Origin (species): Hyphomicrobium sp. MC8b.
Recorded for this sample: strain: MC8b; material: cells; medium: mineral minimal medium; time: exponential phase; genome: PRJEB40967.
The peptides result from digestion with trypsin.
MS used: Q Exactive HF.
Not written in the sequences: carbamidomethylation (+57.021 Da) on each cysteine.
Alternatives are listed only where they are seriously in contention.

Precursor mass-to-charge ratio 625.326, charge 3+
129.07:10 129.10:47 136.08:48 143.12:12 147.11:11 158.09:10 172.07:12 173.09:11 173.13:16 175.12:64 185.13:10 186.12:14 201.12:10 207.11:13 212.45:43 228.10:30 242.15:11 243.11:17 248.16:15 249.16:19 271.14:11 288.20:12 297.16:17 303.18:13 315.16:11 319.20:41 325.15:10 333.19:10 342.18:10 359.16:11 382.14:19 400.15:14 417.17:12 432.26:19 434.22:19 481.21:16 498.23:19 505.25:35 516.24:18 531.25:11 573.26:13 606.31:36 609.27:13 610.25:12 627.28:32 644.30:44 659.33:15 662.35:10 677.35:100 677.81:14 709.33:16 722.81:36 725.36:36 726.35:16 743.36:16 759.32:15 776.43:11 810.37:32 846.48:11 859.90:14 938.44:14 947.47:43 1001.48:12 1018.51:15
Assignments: y1-H2O = 129.10; y1 = 147.11; int. IAG = 242.15; int. AGN = 243.11; y2 = 248.16; int. GNV = 271.14; y3 = 319.20; int. AGNV = 342.18; int. ATAD = 359.16; b4-NH3 = 400.15; b4 = 417.17; y4 = 434.22; b5-H2O = 498.23; b5 = 516.24; y6 = 606.31; b6-NH3 = 627.28; b6 = 644.30; y7-H2O = 659.33; y7 = 677.35; b7-H2O = 725.36; b7-NH3 = 726.35; b7 = 743.36; y8 = 776.43; y10 = 947.47; y11-NH3 = 1001.48; y11 = 1018.51
Suggested sequence: QSNSVQVIAGNVATADATK (prob. 0.99)
Mods: none | Elemental formula: C77H132N24O30 | Calculated monoisotopic mass: 1872.9541 Da | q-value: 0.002 | Precursor neutral mass: 1872.956 Da | Termini: one end was not made by the enzyme | Residues whose order the peaks leave open: Q1-S4, G10-N11, T14-A15